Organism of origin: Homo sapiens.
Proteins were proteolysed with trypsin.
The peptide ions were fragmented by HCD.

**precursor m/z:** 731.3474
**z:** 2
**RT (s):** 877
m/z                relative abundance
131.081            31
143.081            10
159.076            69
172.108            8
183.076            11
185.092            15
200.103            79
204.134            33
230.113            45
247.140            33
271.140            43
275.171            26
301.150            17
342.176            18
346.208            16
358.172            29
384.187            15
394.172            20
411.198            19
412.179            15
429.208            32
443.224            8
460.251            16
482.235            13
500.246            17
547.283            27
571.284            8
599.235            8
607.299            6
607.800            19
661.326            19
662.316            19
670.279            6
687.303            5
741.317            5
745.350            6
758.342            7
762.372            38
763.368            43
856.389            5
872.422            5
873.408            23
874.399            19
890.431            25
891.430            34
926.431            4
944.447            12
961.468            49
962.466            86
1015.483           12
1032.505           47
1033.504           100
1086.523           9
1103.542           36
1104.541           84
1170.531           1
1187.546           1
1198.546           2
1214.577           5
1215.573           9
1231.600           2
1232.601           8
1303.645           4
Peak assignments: [(131.08, "a2"), (159.08, "b2"), (275.17, "y2"), (687.30, "y13-NH3(2+)"), (926.43, "b9"), (962.47, "y9"), (1187.55, "b12"), (1303.65, "y12")]
Possible peptides:
1. ASPM(+15.99)PVPTESSSQK, strong, 85%
2. another sequence or form, very weak, 15%
Formula: C60H100N16O24S
Precursor error: -1.0 ppm
Bond coverage: 4 of 13
Neutral mass: 1460.680 Da
Order not fixed by the main ion series: A1-S2, P3-P5, V6-E9, Q13-K14